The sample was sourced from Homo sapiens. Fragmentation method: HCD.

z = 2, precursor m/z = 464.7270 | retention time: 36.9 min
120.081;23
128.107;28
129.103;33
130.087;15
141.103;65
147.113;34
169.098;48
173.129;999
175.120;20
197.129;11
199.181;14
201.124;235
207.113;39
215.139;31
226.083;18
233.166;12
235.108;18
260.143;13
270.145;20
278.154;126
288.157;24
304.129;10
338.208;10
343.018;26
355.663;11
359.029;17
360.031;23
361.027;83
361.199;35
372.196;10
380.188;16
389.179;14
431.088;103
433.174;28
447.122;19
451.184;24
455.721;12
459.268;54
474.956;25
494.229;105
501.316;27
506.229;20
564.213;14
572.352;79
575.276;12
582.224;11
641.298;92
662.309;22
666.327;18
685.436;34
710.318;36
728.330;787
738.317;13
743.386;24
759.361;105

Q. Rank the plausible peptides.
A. SLSFSEMK
Assignment confidence: high, 99%

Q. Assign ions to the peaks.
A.
- y1, 147.113
- y2, 278.154
- y4, 494.229
- y5, 641.298
- y6, 728.330
- b2, 201.124
- b3, 288.157
- y1-H2O, 129.103
- y1-NH3, 130.087
- y2-H2O, 260.143
- y6-H2O, 710.318
- y6-H2O^2+, 355.663
- b3-H2O, 270.145
- a2, 173.129
- precursor-H2O^2+, 455.721
- SF-CO internal, 207.113
- SF internal, 235.108
- SFSE internal, 451.184
- imm. F, 120.081

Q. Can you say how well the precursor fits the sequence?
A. m/z calculated: 464.7259. Resulting error: +2.5 ppm.